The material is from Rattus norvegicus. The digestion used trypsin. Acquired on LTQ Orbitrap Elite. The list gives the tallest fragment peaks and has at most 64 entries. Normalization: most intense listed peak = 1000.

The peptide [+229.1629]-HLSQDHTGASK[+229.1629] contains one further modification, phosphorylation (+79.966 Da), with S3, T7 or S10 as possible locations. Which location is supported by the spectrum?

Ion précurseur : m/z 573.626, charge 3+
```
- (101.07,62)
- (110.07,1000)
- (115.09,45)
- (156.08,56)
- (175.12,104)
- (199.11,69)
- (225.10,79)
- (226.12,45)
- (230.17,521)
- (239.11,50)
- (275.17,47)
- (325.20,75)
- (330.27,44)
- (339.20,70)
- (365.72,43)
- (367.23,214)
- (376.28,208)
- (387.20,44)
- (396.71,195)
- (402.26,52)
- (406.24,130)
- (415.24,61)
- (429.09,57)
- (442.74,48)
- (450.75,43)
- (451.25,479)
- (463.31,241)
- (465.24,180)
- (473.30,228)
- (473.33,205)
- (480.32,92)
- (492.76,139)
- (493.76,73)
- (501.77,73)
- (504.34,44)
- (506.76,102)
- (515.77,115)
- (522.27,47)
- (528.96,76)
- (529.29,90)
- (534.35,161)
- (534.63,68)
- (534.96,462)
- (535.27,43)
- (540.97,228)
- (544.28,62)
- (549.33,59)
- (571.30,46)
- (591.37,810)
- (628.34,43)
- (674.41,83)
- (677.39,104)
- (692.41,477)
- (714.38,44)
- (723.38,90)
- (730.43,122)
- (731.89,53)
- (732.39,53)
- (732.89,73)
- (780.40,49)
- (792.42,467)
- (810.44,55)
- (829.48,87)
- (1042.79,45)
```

For y6(2+) at 415.24, y5 at 692.41 and y6 at 829.48, S3 gives a match and placement on T7 gives none. With the modification on S3 there is a fit to y2 at 463.31, y4 at 591.37 and y5 at 692.41; with it on S10 there is not. The residue carrying it is S3: [+229.1629]-HLS[+79.9663]QDHTGASK[+229.1629].

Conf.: 0.99
Interpreted peaks: 376.28: y1; 463.31: y2; 534.35: y3; 591.37: y4; 692.41: y5; 829.48: y6; 415.24: y6(2+); 367.23: b1; 480.32: b2; 674.41: y5-H2O; 406.24: y6-H2O(2+); 571.30: y9-H3PO4(2+); 549.33: b3-H3PO4; 275.17: b3-H3PO4(2+); 677.39: b4-H3PO4; 339.20: b4-H3PO4(2+); 792.42: b5-H3PO4; 396.71: b5-H3PO4(2+); 465.24: b6-H3PO4(2+); 515.77: b7-H3PO4(2+); 544.28: b8-H3PO4(2+); 540.97: precursor-H3PO4(3+); 239.11: int HT; 101.07: imm(Q); 110.07: imm(H); 230.17: intact tag